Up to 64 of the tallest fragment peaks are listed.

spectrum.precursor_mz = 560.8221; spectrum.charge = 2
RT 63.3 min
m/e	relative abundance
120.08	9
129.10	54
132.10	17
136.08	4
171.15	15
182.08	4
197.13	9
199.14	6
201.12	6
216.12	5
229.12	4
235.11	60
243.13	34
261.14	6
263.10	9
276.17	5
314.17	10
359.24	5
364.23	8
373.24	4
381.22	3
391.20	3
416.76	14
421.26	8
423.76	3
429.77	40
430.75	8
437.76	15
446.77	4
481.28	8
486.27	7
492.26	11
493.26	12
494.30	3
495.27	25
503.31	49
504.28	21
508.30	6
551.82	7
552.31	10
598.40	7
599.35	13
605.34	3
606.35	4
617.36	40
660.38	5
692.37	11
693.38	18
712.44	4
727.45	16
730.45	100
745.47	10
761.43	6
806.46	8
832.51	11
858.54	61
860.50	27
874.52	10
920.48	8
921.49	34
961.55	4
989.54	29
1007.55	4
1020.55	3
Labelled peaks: y1 = 132.10 | y2 = 261.14 | y5 = 617.36 | y6 = 730.45 | y7 = 858.54 | y7++ = 429.77 | y8++ = 503.31 | b2 = 263.10 | b3 = 391.20 | b4 = 504.28 | b5 = 660.38 | b6 = 761.43 | b6++ = 381.22 | b7 = 860.50 | b7++ = 430.75 | b8 = 989.54 | b8++ = 495.27 | y2-H2O = 243.13 | y5-H2O = 599.35 | y6-H2O = 712.44 | y7-NH3++ = 421.26 | y8-H2O++ = 494.30 | b4-H2O = 486.27 | a2 = 235.11 | a7 = 832.51 | a8 = 961.55 | prec-H2O++ = 551.82 | prec-NH3++ = 552.31 | internal TV = 201.12 | internal VE = 229.12 | internal FK = 276.17 | F immonium = 120.08
Interpretation: DFKIRTVEI - almost certain
Chemical formula: C51H85N13O15 | Error: +0.7 ppm | Neutral mass: 1119.630 Da
Further peaks fit a co-eluting peptide: VVDISIPGRY, 2+, precursor 559.81. Ions: y1 = 182.08 | b2 = 199.14 | b3 = 314.17 | y4 = 492.26 | y5 = 605.34 | y6 = 692.37 | y8 = 920.48

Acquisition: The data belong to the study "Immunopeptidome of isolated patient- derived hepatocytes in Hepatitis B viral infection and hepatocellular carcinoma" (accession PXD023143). The sample material stems from Homo sapiens. Sample details: extract: HLA-I bound peptides (immunoprecipitation). Digestion enzyme: none used. The fragmentation method was HCD, and the measurements were made on Orbitrap Fusion Lumos.